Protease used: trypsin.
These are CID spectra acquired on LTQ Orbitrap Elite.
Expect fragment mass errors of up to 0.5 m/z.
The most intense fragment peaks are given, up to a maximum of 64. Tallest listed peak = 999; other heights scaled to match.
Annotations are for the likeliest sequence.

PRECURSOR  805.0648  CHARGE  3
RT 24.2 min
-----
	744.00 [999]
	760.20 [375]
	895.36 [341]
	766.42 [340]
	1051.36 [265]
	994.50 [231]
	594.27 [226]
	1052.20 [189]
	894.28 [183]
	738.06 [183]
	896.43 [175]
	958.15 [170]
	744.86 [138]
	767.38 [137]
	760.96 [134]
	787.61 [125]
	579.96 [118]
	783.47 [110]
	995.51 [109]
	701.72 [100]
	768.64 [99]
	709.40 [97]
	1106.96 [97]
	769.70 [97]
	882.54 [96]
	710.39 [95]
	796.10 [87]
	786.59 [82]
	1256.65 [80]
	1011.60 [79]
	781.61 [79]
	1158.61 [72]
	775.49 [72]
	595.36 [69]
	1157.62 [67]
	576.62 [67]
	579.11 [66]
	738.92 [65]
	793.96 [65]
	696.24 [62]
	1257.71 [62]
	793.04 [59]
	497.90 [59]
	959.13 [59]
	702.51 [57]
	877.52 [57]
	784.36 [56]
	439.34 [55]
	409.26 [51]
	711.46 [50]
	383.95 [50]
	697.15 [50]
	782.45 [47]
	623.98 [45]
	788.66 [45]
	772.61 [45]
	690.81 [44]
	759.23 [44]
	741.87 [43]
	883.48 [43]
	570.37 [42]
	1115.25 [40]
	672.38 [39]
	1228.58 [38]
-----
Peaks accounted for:
- 744.00: y(20)+++
- 760.20: b(14)++
- 895.36: y(8)+
- 766.42: y(7)+
- 1051.36: y(19)++
- 994.50: y(9)+
- 594.27: y(5)+
- 894.28: y(16)++
- 896.43: y(8)+ 13C
- 958.15: y(17)++
- 767.38: y(7)+ 13C
- 783.47: b(8)+
- 995.51: y(9)+ 13C
- 709.40: y(6)+
- 882.54: b(9)+
- 1256.65: b(12)+
- 1011.60: b(10)+
- 595.36: y(5)+ 13C
- 1157.62: y(10)+
- 1257.71: b(12)+ 13C
- 877.52: y(8)-H2O+
- 784.36: b(8)+ 13C
- 409.26: y(3)+
- 883.48: b(9)+ 13C
- 1115.25: y(20)++
- 1228.58: y(11)+
Proposed peptides:
* ALQGEKGVVEC(pam)AYVEGDGKYAR	90%
PTMs: propionamide on C11 | Monoisotopic mass: 2412.1744 Da | Mass error: -0.7 ppm | Bonds covered: 15 of 21 | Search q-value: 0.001 | Order not shown by the fragments: A1-L2, G4-E5, G7-V8, G18-K19, Y20-R22